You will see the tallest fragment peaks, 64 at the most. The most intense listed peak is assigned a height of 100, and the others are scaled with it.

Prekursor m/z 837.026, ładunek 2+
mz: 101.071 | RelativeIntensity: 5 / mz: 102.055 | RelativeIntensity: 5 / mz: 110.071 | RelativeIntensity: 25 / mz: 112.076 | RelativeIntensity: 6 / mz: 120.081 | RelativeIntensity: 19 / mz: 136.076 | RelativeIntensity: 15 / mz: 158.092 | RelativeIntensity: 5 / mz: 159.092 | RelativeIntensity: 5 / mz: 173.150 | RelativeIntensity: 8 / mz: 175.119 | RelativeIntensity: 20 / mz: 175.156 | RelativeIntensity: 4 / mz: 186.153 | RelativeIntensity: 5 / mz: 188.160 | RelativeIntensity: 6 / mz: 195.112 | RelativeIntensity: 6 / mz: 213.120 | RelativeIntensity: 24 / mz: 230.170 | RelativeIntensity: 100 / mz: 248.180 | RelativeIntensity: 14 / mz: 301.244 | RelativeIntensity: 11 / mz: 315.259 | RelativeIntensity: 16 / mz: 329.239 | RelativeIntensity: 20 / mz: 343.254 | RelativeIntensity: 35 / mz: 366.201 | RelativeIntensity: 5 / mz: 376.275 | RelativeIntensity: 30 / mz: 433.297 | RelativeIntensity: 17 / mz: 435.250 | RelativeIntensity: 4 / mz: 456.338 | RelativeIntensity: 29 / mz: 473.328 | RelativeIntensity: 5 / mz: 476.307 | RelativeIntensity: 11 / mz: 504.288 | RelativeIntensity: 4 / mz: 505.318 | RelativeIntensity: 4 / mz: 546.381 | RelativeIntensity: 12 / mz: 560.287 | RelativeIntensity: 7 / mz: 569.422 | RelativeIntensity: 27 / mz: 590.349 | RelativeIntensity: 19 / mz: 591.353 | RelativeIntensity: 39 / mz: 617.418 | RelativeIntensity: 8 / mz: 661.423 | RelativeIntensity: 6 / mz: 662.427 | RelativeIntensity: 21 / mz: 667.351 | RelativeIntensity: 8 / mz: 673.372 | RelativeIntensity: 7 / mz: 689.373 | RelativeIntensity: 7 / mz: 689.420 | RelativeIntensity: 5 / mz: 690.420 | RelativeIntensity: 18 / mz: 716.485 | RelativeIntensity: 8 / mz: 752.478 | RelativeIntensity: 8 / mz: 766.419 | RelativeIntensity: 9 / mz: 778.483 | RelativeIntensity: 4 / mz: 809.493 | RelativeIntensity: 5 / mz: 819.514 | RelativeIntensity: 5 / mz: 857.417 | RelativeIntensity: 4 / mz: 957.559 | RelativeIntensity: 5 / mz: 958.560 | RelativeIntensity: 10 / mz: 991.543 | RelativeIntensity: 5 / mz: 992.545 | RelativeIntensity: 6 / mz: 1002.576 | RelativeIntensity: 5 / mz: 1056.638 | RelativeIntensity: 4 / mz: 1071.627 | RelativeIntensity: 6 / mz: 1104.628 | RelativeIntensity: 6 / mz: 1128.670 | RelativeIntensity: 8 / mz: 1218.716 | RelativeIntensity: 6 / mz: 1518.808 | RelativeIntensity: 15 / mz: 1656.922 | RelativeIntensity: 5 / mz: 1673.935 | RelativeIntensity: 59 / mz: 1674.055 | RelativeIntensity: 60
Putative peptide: [TMT6plex]-LLLIC[Carbamidomethyl]DVALGK[TMT6plex]
Confidence in the match: 0.99
Share of listed intensity explained: 34%
Protein: Protein mono-ADP-ribosyltransferase PARP4 (PARP4, Q9UKK3)
Protein positions: 499-509
Ions assigned: 230.170 = cleaved tag; 315.259 = a1; 343.254 = b1; 376.275 = y1; 433.297 = y2; 456.338 = b2; 546.381 = y3; 569.422 = b3; 617.418 = y4; 716.485 = y5; 957.559 = b6; 991.543 = y7; 1056.638 = b7; 1104.628 = y8

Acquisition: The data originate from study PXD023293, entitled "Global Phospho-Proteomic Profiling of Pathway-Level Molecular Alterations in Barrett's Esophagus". Sample species: Homo sapiens. Proteins were cut into peptides with trypsin. The mass spectrometer used for acquisition was Q Exactive HF-X. Note that fragments of known charge are reported as if singly charged.